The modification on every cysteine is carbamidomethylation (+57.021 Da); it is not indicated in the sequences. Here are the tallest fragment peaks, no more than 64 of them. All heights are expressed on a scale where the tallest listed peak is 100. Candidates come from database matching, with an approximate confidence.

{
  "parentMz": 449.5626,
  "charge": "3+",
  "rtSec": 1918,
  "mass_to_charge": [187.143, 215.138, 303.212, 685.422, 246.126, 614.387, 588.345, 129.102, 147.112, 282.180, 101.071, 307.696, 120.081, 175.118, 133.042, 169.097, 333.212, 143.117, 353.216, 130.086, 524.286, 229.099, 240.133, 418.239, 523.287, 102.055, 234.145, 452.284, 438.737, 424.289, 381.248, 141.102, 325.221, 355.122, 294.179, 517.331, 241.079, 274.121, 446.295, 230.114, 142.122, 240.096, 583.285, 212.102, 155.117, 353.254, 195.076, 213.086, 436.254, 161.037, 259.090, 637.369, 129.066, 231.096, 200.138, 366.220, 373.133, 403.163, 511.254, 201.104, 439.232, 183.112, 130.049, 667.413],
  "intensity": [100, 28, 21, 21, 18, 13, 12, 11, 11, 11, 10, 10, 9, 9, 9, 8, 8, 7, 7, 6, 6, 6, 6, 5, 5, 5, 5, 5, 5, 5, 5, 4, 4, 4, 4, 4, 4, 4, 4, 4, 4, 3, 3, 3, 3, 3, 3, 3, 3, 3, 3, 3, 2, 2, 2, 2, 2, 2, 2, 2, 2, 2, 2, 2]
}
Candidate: CLEENLGIDKR, probability 0.99
Mods: only the fixed ones
Elemental formula: C55H95N17O20S
Precursor mass error: -0.0 ppm
Intensity explained: 18%
Bond coverage: 6 of 10
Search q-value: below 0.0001
Protein's organism: Homo sapiens
Order taken from the database: C1-L2, E4-L6, G7-I8
Ion assignments:
- imm E, 102.06
- a1, 133.04
- y1, 175.12
- a2, 246.13
- b2, 274.12
- y2, 303.21
- b3, 403.16
- y3, 418.24
- y5, 588.35
Likely interfering peptide: TIAPALVSK, 2+, precursor 450.28. Ions: y1 147.11, b2 215.14, y2 234.15, y3 333.21, y4 446.30, y5 517.33, y6 614.39, y7 685.42

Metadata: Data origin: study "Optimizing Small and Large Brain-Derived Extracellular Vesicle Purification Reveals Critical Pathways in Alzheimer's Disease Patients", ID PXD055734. This sample is of Homo sapiens origin. Equal vesicle numbers lysed in RIPA, reduced, alkylated and trypsin-digested by FASP, desalted on Evotips; Evosep One C18 15 SPD separation on Q Exactive, data-dependent top 10 HCD, label-free quantification with MaxQuant. Experimental condition: material: brain-derived extracellular vesicles (prefrontal cortex, post-mortem); clinical group: Alzheimer's disease; extract: enriched-large extracellular vesicles; brain dissociation enzyme: collagenase. The peptides come from proteins digested with trypsin. For these measurements the instrument was Q Exactive and fragmentation was done by HCD.